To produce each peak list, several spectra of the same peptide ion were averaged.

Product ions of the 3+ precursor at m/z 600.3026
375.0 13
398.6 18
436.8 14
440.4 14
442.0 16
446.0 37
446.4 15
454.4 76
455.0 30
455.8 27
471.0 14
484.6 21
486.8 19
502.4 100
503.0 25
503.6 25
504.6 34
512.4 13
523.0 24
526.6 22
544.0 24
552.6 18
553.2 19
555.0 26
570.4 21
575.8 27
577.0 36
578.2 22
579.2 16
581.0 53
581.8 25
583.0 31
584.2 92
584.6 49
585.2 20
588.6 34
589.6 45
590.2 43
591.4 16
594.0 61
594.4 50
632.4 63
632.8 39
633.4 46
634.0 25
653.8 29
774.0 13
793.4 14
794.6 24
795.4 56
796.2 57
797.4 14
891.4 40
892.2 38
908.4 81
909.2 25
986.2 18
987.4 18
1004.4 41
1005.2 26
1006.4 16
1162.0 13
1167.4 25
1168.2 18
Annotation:
446.4: b8(2+) or y7-NH3(2+)
455.0: y7(2+)
503.0: b9(2+)
504.6: y8(2+)
555.0: y9(2+)
584.2: b10(2+)
594.4: parent-H2O(3+)
632.4: y5
632.8: b11(2+)
795.4: y6
891.4: b8
908.4: y7
1004.4: b9
Likeliest peptide: EM(ox)LADDTVLYPLFQK
Reliability: probable
Alternatives: none
Elemental formula: C82H127N17O26S | Monoisotopic mass: 1797.8859 Da | Matched intensity: 29%

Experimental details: The specimen is from Danio rerio. The technique used to fragment the peptides was CID. Fragment masses are of low resolution, good to about 0.5 m/z.